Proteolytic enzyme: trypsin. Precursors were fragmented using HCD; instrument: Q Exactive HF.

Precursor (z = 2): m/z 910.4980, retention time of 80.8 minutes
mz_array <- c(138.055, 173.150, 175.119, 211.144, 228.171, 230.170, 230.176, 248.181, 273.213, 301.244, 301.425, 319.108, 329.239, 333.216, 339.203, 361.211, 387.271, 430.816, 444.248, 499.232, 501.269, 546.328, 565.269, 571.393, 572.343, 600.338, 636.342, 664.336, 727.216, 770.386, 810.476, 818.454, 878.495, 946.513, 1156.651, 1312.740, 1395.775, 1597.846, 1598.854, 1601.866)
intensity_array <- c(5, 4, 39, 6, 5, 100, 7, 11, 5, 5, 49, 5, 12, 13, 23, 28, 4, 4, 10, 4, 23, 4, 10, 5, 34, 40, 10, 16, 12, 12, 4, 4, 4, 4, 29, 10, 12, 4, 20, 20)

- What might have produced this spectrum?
  [TMT6plex]-MM[Oxidation]GVPLQC[Carbamidomethyl]SALLVR (fairly high)

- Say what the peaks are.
  175.12  y1
230.17  tag ion
319.11  C[Carbamidomethyl]SA internal
333.22  a1
339.20  PLQ internal
361.21  b1
387.27  y3
444.25  b2-CH4SO
499.23  PLQC[Carbamidomethyl] internal
501.27  b3-CH4SO
565.27  b3
571.39  y5
600.34  b4-CH4SO
636.34  a4
664.34  b4
810.48  b6-CH4SO
818.45  y7
878.50  precursor-CH4SO^2+
946.51  y8
1156.65  y10
1312.74  y12
1395.78  y13-CH4SO

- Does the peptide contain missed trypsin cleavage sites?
  No, none.

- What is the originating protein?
  Glutamate decarboxylase 2 (Gad2, P48320), residues 397 to 410.

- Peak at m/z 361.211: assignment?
  The peak at m/z 361.211 is b1: the first residue (M), charge 1+.